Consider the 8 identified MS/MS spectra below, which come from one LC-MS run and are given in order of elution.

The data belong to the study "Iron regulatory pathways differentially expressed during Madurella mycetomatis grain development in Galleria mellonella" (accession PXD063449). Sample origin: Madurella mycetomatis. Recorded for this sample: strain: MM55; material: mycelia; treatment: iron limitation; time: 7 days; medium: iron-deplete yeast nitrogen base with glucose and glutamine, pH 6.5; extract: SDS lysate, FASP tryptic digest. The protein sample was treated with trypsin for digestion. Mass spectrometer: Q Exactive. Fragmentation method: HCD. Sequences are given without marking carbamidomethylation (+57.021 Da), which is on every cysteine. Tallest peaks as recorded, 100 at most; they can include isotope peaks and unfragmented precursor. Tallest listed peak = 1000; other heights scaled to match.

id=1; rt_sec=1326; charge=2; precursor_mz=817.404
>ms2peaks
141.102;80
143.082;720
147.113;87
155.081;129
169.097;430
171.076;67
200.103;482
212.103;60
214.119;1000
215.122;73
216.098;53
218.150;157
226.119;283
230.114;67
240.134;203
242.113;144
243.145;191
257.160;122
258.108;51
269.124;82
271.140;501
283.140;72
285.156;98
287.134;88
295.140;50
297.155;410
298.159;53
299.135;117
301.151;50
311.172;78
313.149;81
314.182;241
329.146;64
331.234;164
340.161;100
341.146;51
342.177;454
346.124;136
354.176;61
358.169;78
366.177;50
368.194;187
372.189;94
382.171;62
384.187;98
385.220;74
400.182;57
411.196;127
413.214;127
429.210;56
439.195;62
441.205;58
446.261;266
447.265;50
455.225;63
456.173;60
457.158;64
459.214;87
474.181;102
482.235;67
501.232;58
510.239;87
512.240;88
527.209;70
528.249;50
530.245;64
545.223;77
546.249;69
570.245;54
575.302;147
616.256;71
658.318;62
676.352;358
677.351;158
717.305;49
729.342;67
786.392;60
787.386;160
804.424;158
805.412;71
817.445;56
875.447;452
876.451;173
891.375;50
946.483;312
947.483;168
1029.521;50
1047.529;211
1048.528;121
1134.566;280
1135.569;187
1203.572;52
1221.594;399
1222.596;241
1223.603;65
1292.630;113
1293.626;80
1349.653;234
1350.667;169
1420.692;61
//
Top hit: AAAAGASSTAAQTEDLAK, high, 99%
Matched peaks:
b2: 143.082
y1: 147.113
AQ internal: 200.103
QT-H2O internal: 212.103
b3: 214.119
b3 13C: 215.122
GAS internal: 216.098
y2: 218.150
QT internal: 230.114
a4: 257.160
AAQ internal: 271.140
AQT-H2O internal: 283.140
b4: 285.156
AGAS internal: 287.134
AQT internal: 301.151
a5: 314.182
y3: 331.234
b5: 342.177
TED internal: 346.124
TAAQ internal: 372.189
a6: 385.220
b6: 413.214
y4: 446.261
y4 13C: 447.265
QTED internal: 474.181
b7-H2O: 482.235
y5: 575.302
y6: 676.352
y6 13C: 677.351
y7-H2O: 786.392
y7-NH3: 787.386
y8: 875.447
y8 13C: 876.451
y9: 946.483
y9 13C: 947.483
y10-H2O: 1029.521
y10: 1047.529
y10 13C: 1048.528
y11: 1134.566
y11 13C: 1135.569
y12: 1221.594
y12 13C: 1222.596
y12 13C2: 1223.603
y13: 1292.630
y13 13C: 1293.626
y14: 1349.653
y14 13C: 1350.667
y15: 1420.692

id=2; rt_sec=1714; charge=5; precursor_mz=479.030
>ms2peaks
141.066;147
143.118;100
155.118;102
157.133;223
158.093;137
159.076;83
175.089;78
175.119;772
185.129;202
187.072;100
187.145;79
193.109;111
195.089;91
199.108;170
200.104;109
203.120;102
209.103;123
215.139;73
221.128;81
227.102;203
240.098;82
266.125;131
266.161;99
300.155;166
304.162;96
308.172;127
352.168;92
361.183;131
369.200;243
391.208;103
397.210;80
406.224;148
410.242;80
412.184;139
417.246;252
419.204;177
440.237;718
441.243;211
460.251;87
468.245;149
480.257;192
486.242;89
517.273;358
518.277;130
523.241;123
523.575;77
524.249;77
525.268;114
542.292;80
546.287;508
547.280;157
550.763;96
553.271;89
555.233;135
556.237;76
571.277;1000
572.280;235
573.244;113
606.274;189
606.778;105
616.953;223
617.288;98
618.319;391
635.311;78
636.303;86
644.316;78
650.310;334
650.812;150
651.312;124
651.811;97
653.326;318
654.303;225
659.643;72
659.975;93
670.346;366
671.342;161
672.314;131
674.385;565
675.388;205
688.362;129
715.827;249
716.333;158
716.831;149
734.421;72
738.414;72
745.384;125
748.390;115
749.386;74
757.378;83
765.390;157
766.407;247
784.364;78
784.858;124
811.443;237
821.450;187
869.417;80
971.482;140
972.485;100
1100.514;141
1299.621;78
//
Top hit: LADPEQGLHMAQECHKELER, high, 99%
Matched peaks:
a2: 157.133
y1-NH3: 158.093
y1: 175.119
b2: 185.129
b3: 300.155
y2: 304.162
GLH internal: 308.172
b4: 397.210
y6++: 406.224
PEQG internal: 412.184
y3: 417.246
y7++: 486.242
y12+++: 523.241
y12+++ 13C: 523.575
PEQGL internal: 525.268
y4: 546.287
y8++: 550.763
ECHK internal: 555.233
ECHK internal 13C: 556.237
b15+++: 573.244
y9-NH3++: 606.274
y9-NH3++ 13C: 606.778
b6-H2O: 636.303
y10++: 650.310
y10++ 13C: 650.812
y10++ 13C2: 651.312
y10++ 13C3: 651.811
b6: 654.303
y5: 674.385
y5 13C: 675.388
y11++: 715.827
y11++ 13C: 716.333
y11++ 13C2: 716.831
y12++: 784.364
y6: 811.443
y14++: 869.417
y7: 971.482
y7 13C: 972.485
y8: 1100.514
y10: 1299.621

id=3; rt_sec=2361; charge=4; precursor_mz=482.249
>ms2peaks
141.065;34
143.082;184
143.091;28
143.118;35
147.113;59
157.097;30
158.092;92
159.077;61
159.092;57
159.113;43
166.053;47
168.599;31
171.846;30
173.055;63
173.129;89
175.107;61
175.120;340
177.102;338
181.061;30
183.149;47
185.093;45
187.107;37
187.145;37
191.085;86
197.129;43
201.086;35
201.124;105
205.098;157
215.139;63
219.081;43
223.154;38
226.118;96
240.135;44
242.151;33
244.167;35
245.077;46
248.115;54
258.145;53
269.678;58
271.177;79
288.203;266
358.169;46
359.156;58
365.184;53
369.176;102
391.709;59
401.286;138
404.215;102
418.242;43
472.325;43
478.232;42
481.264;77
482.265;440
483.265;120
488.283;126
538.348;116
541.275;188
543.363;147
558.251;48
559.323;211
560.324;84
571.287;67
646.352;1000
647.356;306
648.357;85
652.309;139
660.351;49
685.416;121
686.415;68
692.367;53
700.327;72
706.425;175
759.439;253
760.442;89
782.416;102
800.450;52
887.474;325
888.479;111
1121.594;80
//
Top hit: AAANKDELLSMIQHGAEK, fairly high, 90%
Matched peaks:
b2: 143.082
y1: 147.113
y2-H2O: 258.145
y7++: 391.709
y4: 404.215
y5: 541.275
b6: 571.287
y6-NH3: 652.309
b7: 700.327
y7: 782.416

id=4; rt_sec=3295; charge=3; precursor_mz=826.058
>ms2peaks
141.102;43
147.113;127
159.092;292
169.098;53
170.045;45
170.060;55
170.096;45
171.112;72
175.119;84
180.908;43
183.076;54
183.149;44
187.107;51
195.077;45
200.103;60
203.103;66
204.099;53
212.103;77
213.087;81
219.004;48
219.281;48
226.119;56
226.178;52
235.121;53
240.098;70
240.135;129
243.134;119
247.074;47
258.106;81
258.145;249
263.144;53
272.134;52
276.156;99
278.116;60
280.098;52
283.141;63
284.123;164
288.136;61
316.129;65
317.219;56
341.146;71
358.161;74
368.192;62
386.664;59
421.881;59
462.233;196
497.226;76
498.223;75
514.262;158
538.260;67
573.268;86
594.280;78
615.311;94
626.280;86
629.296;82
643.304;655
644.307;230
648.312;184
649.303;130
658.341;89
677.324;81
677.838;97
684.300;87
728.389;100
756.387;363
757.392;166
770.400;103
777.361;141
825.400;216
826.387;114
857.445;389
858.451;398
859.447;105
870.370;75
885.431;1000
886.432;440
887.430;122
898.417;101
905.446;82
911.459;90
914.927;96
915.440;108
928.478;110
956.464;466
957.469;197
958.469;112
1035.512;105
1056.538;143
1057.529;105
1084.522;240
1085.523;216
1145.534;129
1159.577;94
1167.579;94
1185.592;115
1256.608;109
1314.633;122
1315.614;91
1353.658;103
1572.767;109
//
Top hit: DRLEEIEAQTEQEKEWWEK, high, 99%
Matched peaks:
y1: 147.113
immonium W: 159.092
AQ internal: 200.103
EQ-H2O internal: 240.098
LE internal: 243.134
EQ internal: 258.106
y2-H2O: 258.145
b2: 272.134
y2: 276.156
EW-CO internal: 288.136
EW internal: 316.129
b3-NH3: 368.192
y3: 462.233
b4-NH3: 497.226
b4: 514.262
y8-NH3++: 573.268
a5: 615.311
b5-NH3: 626.280
b5: 643.304
b5 13C: 644.307
y4: 648.312
b11-NH3++: 649.303
a6: 728.389
b6: 756.387
b6 13C: 757.392
y5: 777.361
b7: 885.431
b7 13C: 886.432
b7 13C2: 887.430
y6: 905.446
b15++: 914.927
a8: 928.478
b8: 956.464
b8 13C: 957.469
b8 13C2: 958.469
b9: 1084.522
b9 13C: 1085.523
y8-NH3: 1145.534
b10-H2O: 1167.579
b10: 1185.592
b11: 1314.633

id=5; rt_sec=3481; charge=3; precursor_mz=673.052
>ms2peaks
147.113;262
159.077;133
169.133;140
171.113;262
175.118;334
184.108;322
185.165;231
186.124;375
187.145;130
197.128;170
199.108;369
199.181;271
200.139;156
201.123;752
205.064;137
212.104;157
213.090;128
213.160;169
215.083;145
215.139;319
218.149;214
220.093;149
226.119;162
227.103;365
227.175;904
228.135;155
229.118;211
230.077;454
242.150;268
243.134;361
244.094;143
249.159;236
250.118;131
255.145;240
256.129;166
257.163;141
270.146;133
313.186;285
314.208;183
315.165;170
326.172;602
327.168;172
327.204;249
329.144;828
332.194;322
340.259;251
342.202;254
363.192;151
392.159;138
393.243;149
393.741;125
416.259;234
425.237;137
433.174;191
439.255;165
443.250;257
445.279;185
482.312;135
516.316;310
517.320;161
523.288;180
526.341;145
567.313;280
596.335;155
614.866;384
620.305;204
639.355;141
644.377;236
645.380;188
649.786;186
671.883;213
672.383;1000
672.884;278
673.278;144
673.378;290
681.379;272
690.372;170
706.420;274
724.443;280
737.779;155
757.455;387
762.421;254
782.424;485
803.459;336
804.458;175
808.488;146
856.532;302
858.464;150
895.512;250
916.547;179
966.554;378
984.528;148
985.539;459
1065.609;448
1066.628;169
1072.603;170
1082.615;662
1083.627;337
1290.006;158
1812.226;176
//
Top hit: NPPTGVAGKLPEVIQALNAK, high, 99%
Matched peaks:
y1: 147.113
a2: 184.108
y2-H2O: 200.139
y2-NH3: 201.123
b2: 212.104
y2: 218.149
GVA internal: 228.135
PTG internal: 256.129
AGK internal: 257.163
IQA internal: 313.186
y3-NH3: 315.165
PEV internal: 326.172
y3: 332.194
EVI internal: 342.202
LPEV internal: 439.255
y4: 445.279
y5: 516.316
y5 13C: 517.320
PPTGVA internal: 523.288
PEVIQ internal: 567.313
b7-NH3: 620.305
y6: 644.377
y6 13C: 645.380
y7: 757.455
y8: 856.532
y10-NH3: 1065.609
y10: 1082.615
y10 13C: 1083.627

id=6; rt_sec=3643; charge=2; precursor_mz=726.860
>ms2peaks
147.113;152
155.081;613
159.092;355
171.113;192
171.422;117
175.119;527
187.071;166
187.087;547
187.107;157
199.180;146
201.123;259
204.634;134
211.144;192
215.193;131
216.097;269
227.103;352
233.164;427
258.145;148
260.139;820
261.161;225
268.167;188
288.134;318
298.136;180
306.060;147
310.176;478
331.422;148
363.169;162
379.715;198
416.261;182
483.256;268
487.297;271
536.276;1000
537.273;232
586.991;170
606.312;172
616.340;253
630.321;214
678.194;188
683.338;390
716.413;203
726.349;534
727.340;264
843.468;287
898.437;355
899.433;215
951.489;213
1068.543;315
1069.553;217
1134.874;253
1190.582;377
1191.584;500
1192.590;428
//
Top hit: TWPGLSQFPEYK, high, 99%
Matched peaks:
y1: 147.113
immonium W: 159.092
GLS internal: 258.145
a2: 260.139
PGL internal: 268.167
b2: 288.134
y2: 310.176
SQF internal: 363.169
PGLSQ internal: 483.256
y4: 536.276
PGLSQF internal: 630.321
y5: 683.338
y7: 898.437
y7 13C: 899.433
y9: 1068.543
y9 13C: 1069.553

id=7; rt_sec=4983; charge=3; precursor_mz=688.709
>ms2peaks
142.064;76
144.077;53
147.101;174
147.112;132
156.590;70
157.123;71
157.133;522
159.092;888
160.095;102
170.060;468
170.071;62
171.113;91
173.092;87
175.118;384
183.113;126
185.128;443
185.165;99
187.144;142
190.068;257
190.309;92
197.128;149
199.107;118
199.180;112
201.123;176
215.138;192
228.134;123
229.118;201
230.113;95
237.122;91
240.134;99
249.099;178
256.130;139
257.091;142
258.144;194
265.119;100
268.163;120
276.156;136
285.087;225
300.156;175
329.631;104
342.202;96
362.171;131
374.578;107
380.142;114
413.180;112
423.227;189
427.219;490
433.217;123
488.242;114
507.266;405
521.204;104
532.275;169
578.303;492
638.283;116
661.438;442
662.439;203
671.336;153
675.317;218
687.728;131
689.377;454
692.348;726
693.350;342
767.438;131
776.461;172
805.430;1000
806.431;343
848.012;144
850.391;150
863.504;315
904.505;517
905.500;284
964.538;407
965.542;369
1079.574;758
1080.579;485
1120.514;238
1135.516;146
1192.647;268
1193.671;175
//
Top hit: ITATYPTLDALVLNAGFQR, fairly high, 90%
Matched peaks:
y1: 175.118
a2: 187.144
b2-H2O: 197.128
b2: 215.138
b3-H2O: 268.163
LDA internal: 300.156
TYP internal: 362.171
PTLD internal: 427.219
y3-NH3: 433.217
y4: 507.266
b5-H2O: 532.275
y5: 578.303
y6-NH3: 675.317
y6: 692.348
y6 13C: 693.350
y7: 805.430
y7 13C: 806.431
y8: 904.505

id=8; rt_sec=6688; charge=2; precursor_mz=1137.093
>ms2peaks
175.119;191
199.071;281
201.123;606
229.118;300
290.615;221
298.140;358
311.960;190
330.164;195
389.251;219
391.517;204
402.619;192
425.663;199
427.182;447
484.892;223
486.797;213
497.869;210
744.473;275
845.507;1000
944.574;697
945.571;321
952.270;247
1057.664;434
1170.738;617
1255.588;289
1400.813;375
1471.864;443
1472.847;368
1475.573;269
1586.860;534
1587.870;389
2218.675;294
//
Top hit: DLSELEDADDLLVTLLETLR, high, 99%
Matched peaks:
y1: 175.119
a2: 201.123
b2: 229.118
b3-H2O: 298.140
LSE internal: 330.164
y3: 389.251
b4-H2O: 427.182
y6: 744.473
y7: 845.507
y8: 944.574
y8 13C: 945.571
y9: 1057.664
y10: 1170.738
y12: 1400.813
y14: 1586.860
y14 13C: 1587.870